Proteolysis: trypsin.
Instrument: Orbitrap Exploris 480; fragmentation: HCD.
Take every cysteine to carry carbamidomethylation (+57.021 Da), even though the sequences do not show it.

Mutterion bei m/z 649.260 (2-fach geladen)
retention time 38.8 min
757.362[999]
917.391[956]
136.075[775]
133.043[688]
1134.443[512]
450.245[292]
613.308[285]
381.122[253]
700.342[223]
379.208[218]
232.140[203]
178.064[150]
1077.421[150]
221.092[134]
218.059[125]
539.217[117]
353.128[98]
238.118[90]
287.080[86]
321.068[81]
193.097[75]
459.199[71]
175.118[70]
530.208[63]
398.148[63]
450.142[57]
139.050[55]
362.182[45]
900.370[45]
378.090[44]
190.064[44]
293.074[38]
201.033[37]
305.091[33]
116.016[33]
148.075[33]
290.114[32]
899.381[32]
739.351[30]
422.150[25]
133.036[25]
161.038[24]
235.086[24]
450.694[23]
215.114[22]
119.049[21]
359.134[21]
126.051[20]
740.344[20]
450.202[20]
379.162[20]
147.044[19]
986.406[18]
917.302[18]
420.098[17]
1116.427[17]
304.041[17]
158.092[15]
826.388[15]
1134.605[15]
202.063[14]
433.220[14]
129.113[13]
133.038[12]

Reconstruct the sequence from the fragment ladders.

The neutral mass is 1296.505 Da for the 2+ precursor at m/z 649.260.

y ions, from the C-terminus, starting at water plus a proton (19.018):
y1 175.118: +156.100 = R
y2 232.140: +57.022 = G
y3 379.208: +147.068 = F
y4 450.245: +71.037 = A
y5 613.308: +163.063 = Y
y6 700.342: +87.034 = S
y7 757.362: +57.020 = G
y8 917.391: +160.029 = C(+57.02)
y9 1077.421: +160.030 = C(+57.02)
y10 1134.443: +57.022 = G
How far from the last y ion to MH+? 163.07 = Y

Series: b; read from: N-terminus; start: a proton (1.007):
b2 221.092: +220.085 = a gap that may be G + Y (this step gives no order)
b3 381.122: +160.030 = C(+57.02)

Sequence matched: YGCCGSYAFGR (theoretical mass 1296.502 Da).

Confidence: near certain
Peak identities: y1 = 175.118; y2 = 232.140; y3 = 379.208; y4 = 450.245; y5 = 613.308; y6 = 700.342; y7 = 757.362; y8 = 917.391; y8++ = 459.199; y9 = 1077.421; y9++ = 539.217; y10 = 1134.443; b2 = 221.092; b3 = 381.122; y1-NH3 = 158.092; y2-NH3 = 215.114; y3-NH3 = 362.182; y4-NH3 = 433.220; y7-H2O = 739.351; y8-H2O = 899.381; y8-NH3 = 900.370; y9-H2O++ = 530.208; y10-H2O = 1116.427; a2 = 193.097; a3 = 353.128; internal-GC-CO = 190.064; internal-GC = 218.059; internal-CGS-H2O = 287.080; internal-CC-CO = 293.074; internal-CGS = 305.091; internal-CC = 321.068; internal-GCC = 378.090; internal-GSYA = 379.162; Imm-R = 129.113; Imm-C(cam) = 133.043; Imm-Y = 136.075